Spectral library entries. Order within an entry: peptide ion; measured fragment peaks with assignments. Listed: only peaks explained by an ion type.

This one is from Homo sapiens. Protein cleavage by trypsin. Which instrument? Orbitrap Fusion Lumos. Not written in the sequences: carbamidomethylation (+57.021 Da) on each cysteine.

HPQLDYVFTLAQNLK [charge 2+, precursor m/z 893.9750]
147.112 [18] y1
198.123 [7] internal PQ-CO
226.118 [42] internal PQ
235.118 [99] b2
243.108 [11] internal QN
260.197 [16] y2
314.145 [12] internal AQN
339.202 [15] internal PQL
345.167 [53] b3-H2O
357.214 [12] y3-NH3
374.239 [26] y3
454.230 [17] internal PQLD
484.286 [9] y4-H2O
485.272 [14] y4-NH3
502.298 [17] y4
542.267 [16] b9-H2O++
573.333 [23] y5
598.808 [10] b10-H2O++
686.416 [12] y6
716.364 [8] internal PQLDYV
754.352 [9] b6
787.465 [21] y7
825.441 [17] y14++
835.411 [16] b7-H2O
853.420 [16] b7
884.971 [100] precursor-H2O++
934.533 [37] y8
972.495 [14] a8
982.471 [13] b8-H2O
1000.488 [10] b8
1033.591 [16] y9
1083.523 [30] b9-H2O
1101.538 [17] b9
1214.615 [10] b10
1267.644 [21] b11-H2O
1285.650 [19] b11
1311.691 [24] y11
1395.695 [11] b12-H2O
1424.772 [38] y12
1535.817 [13] y13-NH3
1552.826 [24] y13
1649.882 [14] y14
How sure: very high, 99%

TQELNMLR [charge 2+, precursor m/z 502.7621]
101.070 [6] Q immonium
102.054 [5] E immonium
175.118 [20] y1
212.103 [6] b2-H2O
230.113 [33] b2
271.176 [5] y2-NH3
288.203 [7] y2
359.156 [6] b3
419.243 [7] y3
443.233 [11] y7-H2O++
533.286 [24] y4
646.370 [33] y5
757.400 [4] y6-H2O
775.411 [100] y6
886.444 [16] y7-NH3
How sure: very high, 99%

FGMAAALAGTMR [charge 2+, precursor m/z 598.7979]
120.080 [43] F immonium
157.133 [5] internal AL-CO
175.090 [5] internal MA-CO
175.119 [14] y1
177.102 [8] a2
185.129 [4] internal AL
203.084 [5] internal MA
205.097 [25] b2
260.106 [10] internal GMA
274.122 [6] internal MAA
331.142 [6] internal GMAA
336.138 [22] b3
379.181 [6] a4
407.175 [6] b4
464.229 [27] y4
478.214 [6] b5
535.266 [51] y5
549.243 [5] b6
648.349 [56] y6
719.387 [88] y7
790.423 [100] y8
861.461 [75] y9
992.500 [10] y10
1049.521 [25] y11
How sure: very high, 99%

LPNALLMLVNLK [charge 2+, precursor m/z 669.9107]
129.102 [33] y1-H2O
147.112 [25] y1
183.148 [41] a2
283.140 [74] internal PNA
368.229 [27] a4
374.240 [47] y3
396.224 [75] b4
473.313 [44] y4
509.311 [36] b5
717.430 [60] y6
830.516 [100] y7
943.603 [33] y8
1014.626 [53] y9
1128.683 [53] y10
How sure: very high, 99%